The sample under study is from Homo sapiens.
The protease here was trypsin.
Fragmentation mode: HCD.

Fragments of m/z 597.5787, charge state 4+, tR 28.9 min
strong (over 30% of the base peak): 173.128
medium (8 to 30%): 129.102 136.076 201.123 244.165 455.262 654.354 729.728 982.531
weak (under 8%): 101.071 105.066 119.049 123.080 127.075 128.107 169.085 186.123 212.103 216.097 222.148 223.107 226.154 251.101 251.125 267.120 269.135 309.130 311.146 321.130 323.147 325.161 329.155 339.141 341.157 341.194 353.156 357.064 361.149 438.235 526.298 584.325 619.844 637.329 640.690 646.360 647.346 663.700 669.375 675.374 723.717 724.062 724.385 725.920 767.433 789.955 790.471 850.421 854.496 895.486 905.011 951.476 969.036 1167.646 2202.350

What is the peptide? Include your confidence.
SIYSQTEKLVAGKSQIQAPNPK, probability 99%

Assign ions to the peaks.
- imm. Q, 101.071
- y(1)-18, 129.102
- imm. Y, 136.076
- a(2), 173.128
- int GK, 186.123
- b(2), 201.123
- int PN, 212.103
- int SQ, 216.097
- int YS-28, 223.107
- y(2)-18, 226.154
- y(2), 244.165
- int YS, 251.101
- y(4)-17, 438.235
- y(4), 455.262
- y(5), 526.298
- y(11)^2, 584.325
- y(12)^2, 619.844
- y(6)-17, 637.329
- y(18)^3, 646.360
- y(6), 654.354
- y(13)^2, 669.375
- y(19)^3, 675.374
- y(14)^2, 725.920
- y(20)^3, 729.728
- y(7), 767.433
- y(15)^2, 789.955
- y(16)^2, 854.496
- y(8), 895.486
- y(17)^2, 905.011
- y(18)^2, 969.036
- y(9), 982.531
- y(11), 1167.646

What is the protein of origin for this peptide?
Semenogelin-1 (SEMG1, P04279), residues 373 to 394.

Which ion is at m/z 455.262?
The peak at m/z 455.262 is the ion y(4), which here means the last 4 residues (PNPK), charge 1+.

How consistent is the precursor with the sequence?
The expected m/z is 597.5787, making the error 0.0 ppm.